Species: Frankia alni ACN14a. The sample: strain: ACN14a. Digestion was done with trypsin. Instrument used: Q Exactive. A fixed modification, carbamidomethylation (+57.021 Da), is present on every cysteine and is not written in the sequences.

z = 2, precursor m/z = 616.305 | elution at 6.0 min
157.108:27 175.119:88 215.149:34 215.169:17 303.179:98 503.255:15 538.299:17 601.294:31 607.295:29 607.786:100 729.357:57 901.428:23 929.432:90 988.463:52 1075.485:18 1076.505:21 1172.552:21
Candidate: RSPSTAEAEQR, 99%
Bonds covered: 5 of 10
Protein: Uncharacterized protein (FRAAL0955, Q0RS44)
Species: Frankia alni
Measured neutral mass: 1230.595 Da
Fragment ions:
- 607.786: precursor-NH3++
- 303.179: y2
- 929.432: b9
- 175.119: y1
- 729.357: b7
- 988.463: y9
- 607.295: precursor-H2O++
- 157.108: y1-H2O
- 1075.485: y10
- 503.255: y4